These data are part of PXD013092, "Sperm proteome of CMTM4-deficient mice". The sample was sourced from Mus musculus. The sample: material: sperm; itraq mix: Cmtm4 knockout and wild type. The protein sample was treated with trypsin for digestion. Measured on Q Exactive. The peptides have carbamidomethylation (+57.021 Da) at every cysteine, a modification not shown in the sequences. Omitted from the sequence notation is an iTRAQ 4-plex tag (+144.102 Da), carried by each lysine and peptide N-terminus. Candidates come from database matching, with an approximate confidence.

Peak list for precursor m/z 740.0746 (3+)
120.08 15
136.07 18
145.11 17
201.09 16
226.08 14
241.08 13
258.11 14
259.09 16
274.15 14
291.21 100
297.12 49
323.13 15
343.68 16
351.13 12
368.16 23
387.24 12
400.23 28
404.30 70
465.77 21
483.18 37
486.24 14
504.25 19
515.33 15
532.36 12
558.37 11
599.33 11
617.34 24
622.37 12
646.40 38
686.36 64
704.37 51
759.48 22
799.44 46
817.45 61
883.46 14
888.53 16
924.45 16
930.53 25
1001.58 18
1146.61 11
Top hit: NGSTISLLAAEEEINQLK
Confidence: firm, 99%
Mods: only the fixed ones; Elemental formula: C90[13C]6H164N24[15N]2O33; Theoretical neutral mass: 2217.2096 Da; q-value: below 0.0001; From protein: Mitochondria-eating protein (Spata18, Q0P557); Species: Mus musculus; Measured neutral mass: 2217.202 Da; Residues whose order the peaks leave open: N1-T4
What each peak is:
y1 291.21
y2 404.30
b6-18 686.36
b7 817.45
b6 704.37
b7-18 799.44
y4 646.40
b8 930.53
b5 617.34
y5 759.48
b4 504.25
b9 1001.58
whole tag 145.11
y6 888.53
int(AE) 201.09
int(EE) 259.09
y3-17 515.33
b4-18 486.24
int(EE-18) 241.08
y3 532.36
b5-18 599.33
y8 1146.61